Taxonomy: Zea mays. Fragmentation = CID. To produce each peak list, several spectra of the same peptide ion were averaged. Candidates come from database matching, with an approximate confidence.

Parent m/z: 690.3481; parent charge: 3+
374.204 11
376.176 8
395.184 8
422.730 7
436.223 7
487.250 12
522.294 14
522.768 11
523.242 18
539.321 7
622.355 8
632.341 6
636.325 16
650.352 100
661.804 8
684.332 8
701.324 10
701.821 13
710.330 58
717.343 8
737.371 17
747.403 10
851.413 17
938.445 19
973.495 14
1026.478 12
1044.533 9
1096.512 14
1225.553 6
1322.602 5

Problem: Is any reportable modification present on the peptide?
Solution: No, there is none to report.

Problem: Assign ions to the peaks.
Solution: y3 +NDK = 376.18, y4 +F = 523.24, y5 +L = 636.33, y6 +T = 737.37, y7 +N = 851.41, y8 +S = 938.45, y10 +AS = 1096.51, y11 +E = 1225.55, y12 +P = 1322.60, y12++ = 661.80, y13++ +P = 710.33, b5 = 522.29, b6 +Q = 650.35, b7 +P = 747.40, b7++ = 374.20, b8++ +P = 422.73, b9 +E = 973.50, b9++ = 487.25, b10 +A = 1044.53, b10++ = 522.77, b14++ = 717.34, y13-H2O++ = 701.32, y13-NH3++ = 701.82, b6-H2O = 632.34, a6 = 622.36, precursor-H2O+++ = 684.33, int PPEA = 395.18, int HGLQ = 436.22

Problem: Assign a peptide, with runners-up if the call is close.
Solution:
- TLHGLQPPEASSNTLFNDK (99%)

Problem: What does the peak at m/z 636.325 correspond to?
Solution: m/z 636.325: y5, the last 5 residues (LFNDK), charge 1+.

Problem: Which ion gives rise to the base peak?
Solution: The signal at m/z 650.352 is annotated b6: the first 6 residues (TLHGLQ), charge 1+.

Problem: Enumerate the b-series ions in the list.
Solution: b5, b6, b7, b8, b9, b10 and b14.